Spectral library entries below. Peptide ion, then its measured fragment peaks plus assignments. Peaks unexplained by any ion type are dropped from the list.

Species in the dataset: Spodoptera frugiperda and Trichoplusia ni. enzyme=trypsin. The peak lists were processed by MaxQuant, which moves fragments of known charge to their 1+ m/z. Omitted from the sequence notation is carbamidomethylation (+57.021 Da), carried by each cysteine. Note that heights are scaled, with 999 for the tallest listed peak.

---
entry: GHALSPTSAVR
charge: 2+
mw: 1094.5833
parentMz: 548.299
mzs: [110.072, 157.097, 158.092, 167.093, 171.113, 173.129, 175.119, 181.097, 185.092, 195.088, 199.108, 201.124, 238.131, 248.114, 257.161, 266.125, 351.214, 357.177, 379.208, 448.230, 466.246, 515.292, 613.332, 630.357, 700.364, 717.389, 812.462, 830.473, 883.501, 901.510, 1038.568]
intensities: [212, 22, 30, 282, 24, 28, 229, 25, 21, 999, 37, 21, 21, 97, 20, 601, 29, 30, 46, 22, 48, 21, 36, 297, 25, 368, 25, 361, 23, 568, 23]
annotation: ["Imm-H", "internal-SP-CO", "y1-NH3", "a2", "internal-AV", "internal-LS-CO", "y1", "internal-PT-H2O", "internal-SP", "b2", "internal-PT", "internal-LS", "a3", "b3-H2O", "y2-NH3", "b3", "a4", "internal-PTSA", "b4", "b5-H2O", "b5", "y5-H2O", "y6-NH3", "y6", "y7-NH3", "y7", "y8-H2O", "y8", "y9-H2O", "y9", "y10"]
Confidence: very strong, 99%

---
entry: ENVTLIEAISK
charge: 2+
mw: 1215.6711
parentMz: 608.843
mzs: [129.102, 147.113, 216.098, 216.134, 226.082, 234.145, 244.093, 314.170, 325.150, 343.162, 418.264, 426.197, 427.256, 547.309, 660.395, 773.479, 874.524, 973.595]
intensities: [105, 110, 42, 40, 290, 198, 536, 150, 125, 37, 152, 307, 112, 280, 618, 535, 999, 148]
annotation: ["y1-H2O", "y1", "a2", "y2-H2O", "b2-H2O", "y2", "b2", "internal-IEA", "b3-H2O", "b3", "y4", "b4-H2O", "internal-LIEA", "y5", "y6", "y7", "y8", "y9"]
Confidence: very strong, 99%